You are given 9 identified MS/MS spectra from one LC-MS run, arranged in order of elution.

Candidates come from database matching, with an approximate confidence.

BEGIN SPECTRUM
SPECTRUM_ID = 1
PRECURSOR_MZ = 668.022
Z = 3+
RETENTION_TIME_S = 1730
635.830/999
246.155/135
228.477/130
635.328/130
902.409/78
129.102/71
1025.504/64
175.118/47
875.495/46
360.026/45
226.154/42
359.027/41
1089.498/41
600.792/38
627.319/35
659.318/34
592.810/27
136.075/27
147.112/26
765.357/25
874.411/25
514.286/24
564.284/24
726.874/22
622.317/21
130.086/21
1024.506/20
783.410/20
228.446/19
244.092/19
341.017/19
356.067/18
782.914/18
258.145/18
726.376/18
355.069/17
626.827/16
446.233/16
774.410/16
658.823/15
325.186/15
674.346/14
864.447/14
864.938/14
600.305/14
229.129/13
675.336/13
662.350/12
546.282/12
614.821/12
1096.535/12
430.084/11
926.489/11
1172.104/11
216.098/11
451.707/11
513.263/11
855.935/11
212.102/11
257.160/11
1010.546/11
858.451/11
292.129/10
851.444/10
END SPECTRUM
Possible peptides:
#1 ETTRYNHPKPNLLYQK [fairly confident, 90%]
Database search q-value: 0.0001
Peak identities: 147.112 = y1, 875.495 = y7, 765.357 = b6, 902.409 = b7, 451.707 = b7++, 564.284 = b9++, 726.376 = b12++, 782.914 = b13++, 864.447 = b14++, 129.102 = y1-H2O, 130.086 = y1-NH3, 257.160 = y2-H2O, 258.145 = y2-NH3, 774.410 = b13-NH3++, 855.935 = b14-NH3++, 874.411 = a7, 662.350 = parent-NH3+++, 136.075 = imm Y, 726.874 = b12++ M+1, 783.410 = b13++ M+1

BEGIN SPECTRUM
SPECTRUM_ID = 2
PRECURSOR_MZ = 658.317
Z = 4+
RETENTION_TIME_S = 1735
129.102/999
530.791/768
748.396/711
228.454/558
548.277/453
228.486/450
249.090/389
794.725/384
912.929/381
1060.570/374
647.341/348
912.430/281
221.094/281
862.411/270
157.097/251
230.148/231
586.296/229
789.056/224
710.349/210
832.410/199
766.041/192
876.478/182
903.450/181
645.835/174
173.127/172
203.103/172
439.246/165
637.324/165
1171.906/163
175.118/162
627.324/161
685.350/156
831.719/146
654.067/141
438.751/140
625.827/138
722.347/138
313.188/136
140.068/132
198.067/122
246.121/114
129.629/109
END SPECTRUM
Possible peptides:
#1 M[Oxidation]TSLETKTSDTETEPSKTVSTANR [fairly confident, 90%]
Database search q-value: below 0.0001
Peak identities: 175.118 = y1, 548.277 = y5, 647.341 = y6, 748.396 = y7, 876.478 = y8, 438.751 = y8++, 1060.570 = y10, 530.791 = y10++, 645.835 = y12++, 710.349 = y13++, 912.430 = y17++, 794.725 = y22+++, 249.090 = b2, 586.296 = y11-H2O++, 637.324 = y12-NH3++, 221.094 = a2, 654.067 = parent-NH3++++, 230.148 = int TK, 313.188 = int PSK, 912.929 = y17++ M+1

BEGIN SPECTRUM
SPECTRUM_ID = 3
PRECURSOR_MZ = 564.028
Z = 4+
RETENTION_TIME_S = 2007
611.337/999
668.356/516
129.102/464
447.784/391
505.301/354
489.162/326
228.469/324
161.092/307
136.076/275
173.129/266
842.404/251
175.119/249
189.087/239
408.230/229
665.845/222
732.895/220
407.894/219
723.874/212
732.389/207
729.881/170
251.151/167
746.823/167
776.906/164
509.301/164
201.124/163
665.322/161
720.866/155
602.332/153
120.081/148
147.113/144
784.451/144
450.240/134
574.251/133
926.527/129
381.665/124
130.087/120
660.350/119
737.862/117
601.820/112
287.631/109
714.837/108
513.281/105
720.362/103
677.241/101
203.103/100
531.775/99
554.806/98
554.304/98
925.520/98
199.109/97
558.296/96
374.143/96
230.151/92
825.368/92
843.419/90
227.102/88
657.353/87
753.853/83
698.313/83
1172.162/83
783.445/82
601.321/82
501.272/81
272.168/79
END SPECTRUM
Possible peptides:
#1 TSPEM[Oxidation]DIQNPDDGARKPIPR [fairly confident, 90%]
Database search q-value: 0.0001
Peak identities: 175.119 = y1, 272.168 = y2, 447.784 = y8++, 505.301 = y9++, 611.337 = y11++, 407.894 = y11+++, 668.356 = y12++, 732.389 = y13++, 189.087 = b2, 677.241 = b6, 554.304 = y10-NH3++, 602.332 = y11-H2O++, 723.874 = y13-NH3++, 161.092 = a2, 489.162 = int PEM[Oxidation]D, 408.230 = y11+++ M+1, 554.806 = y10-NH3++ M+1, 732.895 = y13++ M+1

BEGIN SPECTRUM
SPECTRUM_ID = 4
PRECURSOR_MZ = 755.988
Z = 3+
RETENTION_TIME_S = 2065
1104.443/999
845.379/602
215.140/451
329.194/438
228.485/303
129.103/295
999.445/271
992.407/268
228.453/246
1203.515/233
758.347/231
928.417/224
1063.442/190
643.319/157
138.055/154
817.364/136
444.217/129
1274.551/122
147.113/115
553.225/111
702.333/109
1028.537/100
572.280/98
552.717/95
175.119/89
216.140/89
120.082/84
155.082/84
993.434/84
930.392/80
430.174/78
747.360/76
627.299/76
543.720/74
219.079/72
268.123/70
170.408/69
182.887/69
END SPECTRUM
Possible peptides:
#1 SSRLEEDDGDVAM[Oxidation]SDAQDGPR [confident, 99%]
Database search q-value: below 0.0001
Peak identities: 175.119 = y1, 329.194 = y3, 444.217 = y4, 572.280 = y5, 643.319 = y6, 758.347 = y7, 845.379 = y8, 992.407 = y9, 1063.442 = y10, 702.333 = b6, 817.364 = b7, 1104.443 = b10, 552.717 = b10++, 1203.515 = b11, 1274.551 = b12, 928.417 = y9-CH4SO, 999.445 = y10-CH4SO, 543.720 = b10-H2O++, 155.082 = int GP, 219.079 = int AM[Oxidation]

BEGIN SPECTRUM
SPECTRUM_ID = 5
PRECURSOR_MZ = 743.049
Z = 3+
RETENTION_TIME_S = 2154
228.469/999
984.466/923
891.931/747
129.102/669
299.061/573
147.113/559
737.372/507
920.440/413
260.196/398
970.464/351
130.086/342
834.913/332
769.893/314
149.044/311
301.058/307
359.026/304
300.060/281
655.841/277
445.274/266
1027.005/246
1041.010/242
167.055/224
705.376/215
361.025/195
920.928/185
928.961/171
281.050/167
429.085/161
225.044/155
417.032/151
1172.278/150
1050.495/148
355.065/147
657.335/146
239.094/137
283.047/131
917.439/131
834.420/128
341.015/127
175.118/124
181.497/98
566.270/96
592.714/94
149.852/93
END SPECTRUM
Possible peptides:
#1 RIVENGQERVEVEEDGQLK [fairly confident, 90%]
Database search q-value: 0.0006
Peak identities: 147.113 = y1, 260.196 = y2, 445.274 = y4, 655.841 = b11++, 705.376 = b12++, 769.893 = b13++, 834.420 = b14++, 891.931 = b15++, 920.440 = b16++, 984.466 = b17++, 1041.010 = b18++, 129.102 = y1-H2O, 130.086 = y1-NH3, 920.928 = y16-H2O++, 970.464 = y17-H2O++, 1027.005 = y18-H2O++, 737.372 = parent-NH3+++

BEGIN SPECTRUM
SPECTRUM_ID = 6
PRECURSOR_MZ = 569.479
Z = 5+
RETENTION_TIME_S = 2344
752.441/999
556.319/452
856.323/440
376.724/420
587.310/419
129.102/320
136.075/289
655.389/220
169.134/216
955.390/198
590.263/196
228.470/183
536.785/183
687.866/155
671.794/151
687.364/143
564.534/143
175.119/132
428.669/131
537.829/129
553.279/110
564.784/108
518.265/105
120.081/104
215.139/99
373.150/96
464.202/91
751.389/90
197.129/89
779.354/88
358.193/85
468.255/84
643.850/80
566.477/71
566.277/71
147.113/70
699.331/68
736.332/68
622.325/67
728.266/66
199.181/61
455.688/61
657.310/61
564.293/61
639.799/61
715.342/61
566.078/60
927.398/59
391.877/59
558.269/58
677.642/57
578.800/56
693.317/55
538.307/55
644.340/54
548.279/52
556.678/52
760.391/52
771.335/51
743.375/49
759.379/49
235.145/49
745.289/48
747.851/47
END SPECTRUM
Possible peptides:
#1 ERPM[Oxidation]YGRDSAYQSITHYRPVSASR [fairly confident, 90%]
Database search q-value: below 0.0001
Peak identities: 175.119 = y1, 468.255 = y8++, 536.785 = y9++, 358.193 = y9+++, 587.310 = y10++, 391.877 = y10+++, 643.850 = y11++, 687.364 = y12++, 751.389 = y13++, 590.263 = b10++, 671.794 = b11++, 578.800 = y10-NH3++, 556.678 = parent-CH4SO^5, 566.078 = parent-NH3^5, 136.075 = imm Y, 566.277 = parent-NH3^5 M+1, 566.477 = parent-NH3^5 M+2, 687.866 = y12++ M+1
Probable second peptide in the scan: MQEHSDQVPVGNIPR, charge 3, m/z 569.61; its peaks: 556.319 = y5, 655.389 = y6, 728.266 = b6, 752.441 = y7, 856.323 = b7, 955.390 = b8

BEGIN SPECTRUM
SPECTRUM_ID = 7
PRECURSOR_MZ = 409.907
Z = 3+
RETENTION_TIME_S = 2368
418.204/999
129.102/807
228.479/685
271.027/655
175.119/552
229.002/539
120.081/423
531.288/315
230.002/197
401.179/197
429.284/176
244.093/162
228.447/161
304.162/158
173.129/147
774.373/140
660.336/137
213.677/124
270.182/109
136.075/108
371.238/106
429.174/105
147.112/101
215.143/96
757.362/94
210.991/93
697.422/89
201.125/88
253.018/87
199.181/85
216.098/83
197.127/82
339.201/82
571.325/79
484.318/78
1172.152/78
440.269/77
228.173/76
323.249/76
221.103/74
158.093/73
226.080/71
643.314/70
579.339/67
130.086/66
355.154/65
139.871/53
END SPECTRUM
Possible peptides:
#1 VKLINELNER [confident, 99%]
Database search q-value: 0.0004
Peak identities: 175.119 = y1, 304.162 = y2, 418.204 = y3, 531.288 = y4, 660.336 = y5, 774.373 = y6, 228.173 = b2, 697.422 = b6, 158.093 = y1-NH3, 401.179 = y3-NH3

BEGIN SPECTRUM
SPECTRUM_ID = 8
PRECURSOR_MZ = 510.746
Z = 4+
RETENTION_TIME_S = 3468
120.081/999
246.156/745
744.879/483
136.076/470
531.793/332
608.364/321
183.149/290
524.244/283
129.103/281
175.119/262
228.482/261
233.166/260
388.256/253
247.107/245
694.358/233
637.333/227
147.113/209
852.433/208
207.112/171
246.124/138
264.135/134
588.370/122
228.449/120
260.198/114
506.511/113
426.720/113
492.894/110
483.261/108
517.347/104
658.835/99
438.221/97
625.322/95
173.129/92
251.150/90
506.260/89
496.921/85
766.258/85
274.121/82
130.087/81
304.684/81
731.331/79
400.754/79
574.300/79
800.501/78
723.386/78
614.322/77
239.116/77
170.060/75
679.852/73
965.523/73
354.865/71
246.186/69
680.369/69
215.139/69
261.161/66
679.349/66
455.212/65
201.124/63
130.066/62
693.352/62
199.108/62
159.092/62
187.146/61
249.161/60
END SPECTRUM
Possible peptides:
#1 SDDDGFEIVPIEDPAKHR [fairly confident, 90%]
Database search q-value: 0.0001
Peak identities: 175.119 = y1, 608.364 = y5, 304.684 = y5++, 723.386 = y6, 852.433 = y7, 426.720 = y7++, 965.523 = y8, 483.261 = y8++, 531.793 = y9++, 354.865 = y9+++, 766.258 = b7, 455.212 = int PIED, 120.081 = imm F

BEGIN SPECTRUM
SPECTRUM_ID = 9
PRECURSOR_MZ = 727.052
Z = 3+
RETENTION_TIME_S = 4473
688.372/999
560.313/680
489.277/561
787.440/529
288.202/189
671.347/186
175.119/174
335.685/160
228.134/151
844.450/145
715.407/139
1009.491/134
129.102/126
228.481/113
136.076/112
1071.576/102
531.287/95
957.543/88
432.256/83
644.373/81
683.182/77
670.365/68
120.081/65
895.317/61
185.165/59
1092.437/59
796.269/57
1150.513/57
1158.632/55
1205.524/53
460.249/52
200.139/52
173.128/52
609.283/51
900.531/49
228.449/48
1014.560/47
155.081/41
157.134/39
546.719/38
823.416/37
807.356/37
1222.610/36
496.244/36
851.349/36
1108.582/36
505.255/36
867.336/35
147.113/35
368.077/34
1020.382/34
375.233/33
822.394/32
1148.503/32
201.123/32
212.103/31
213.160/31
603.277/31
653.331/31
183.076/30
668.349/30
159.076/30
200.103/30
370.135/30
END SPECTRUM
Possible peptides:
#1 NGTKPPLDADVNLEAIAGDLR [confident, 99%]
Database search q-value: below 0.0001
Peak identities: 175.119 = y1, 288.202 = y2, 460.249 = y4, 531.287 = y5, 644.373 = y6, 715.407 = y7, 844.450 = y8, 957.543 = y9, 1071.576 = y10, 1009.491 = b10, 505.255 = b10++, 1222.610 = b12, 668.349 = b13++, 496.244 = b10-H2O++, 609.283 = int PPLDAD

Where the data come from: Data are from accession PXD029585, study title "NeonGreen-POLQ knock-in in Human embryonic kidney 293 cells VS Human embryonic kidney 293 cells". organism=Homo sapiens. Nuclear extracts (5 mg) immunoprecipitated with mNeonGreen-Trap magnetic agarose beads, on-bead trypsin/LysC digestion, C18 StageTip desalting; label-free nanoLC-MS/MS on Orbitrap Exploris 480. Digested with trypsin. Setup: Orbitrap Exploris 480, HCD.